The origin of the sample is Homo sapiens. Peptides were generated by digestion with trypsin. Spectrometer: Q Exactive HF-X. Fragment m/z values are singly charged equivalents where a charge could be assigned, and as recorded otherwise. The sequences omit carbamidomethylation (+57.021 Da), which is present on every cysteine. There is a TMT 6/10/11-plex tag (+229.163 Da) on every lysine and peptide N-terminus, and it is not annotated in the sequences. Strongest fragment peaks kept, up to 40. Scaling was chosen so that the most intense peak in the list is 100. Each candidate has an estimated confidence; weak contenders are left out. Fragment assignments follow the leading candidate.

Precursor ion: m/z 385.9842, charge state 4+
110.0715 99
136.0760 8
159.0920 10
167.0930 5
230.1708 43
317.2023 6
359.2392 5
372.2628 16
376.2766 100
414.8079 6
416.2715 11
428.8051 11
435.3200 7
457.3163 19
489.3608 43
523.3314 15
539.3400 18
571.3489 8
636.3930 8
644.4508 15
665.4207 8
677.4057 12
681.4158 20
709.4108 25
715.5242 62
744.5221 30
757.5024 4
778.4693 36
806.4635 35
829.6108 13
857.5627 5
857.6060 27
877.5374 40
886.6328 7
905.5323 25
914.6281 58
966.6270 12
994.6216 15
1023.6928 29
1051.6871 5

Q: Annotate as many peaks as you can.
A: 376.2766 y1 | 110.0715 immonium H | 230.1708 cleaved tag | 877.5374 a5 | 778.4693 a4 | 806.4635 b4 | 709.4108 b3 | 905.5323 b5 | 681.4158 a3 | 539.3400 y2 | 523.3314 b2 | 159.0920 immonium W | 136.0760 immonium Y | 636.3930 y3

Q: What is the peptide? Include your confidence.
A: RHWPVPYK (prob. 99%)

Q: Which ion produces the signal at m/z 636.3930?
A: m/z 636.3930, ion y3, the last 3 residues (PYK), charge 1+.

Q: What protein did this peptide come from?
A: Bis(monoacylglycero)phosphate synthase CLN5 (CLN5, O75503), residues 51 to 58.

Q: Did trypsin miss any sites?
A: The chain stayed uncut after R1, which makes 1.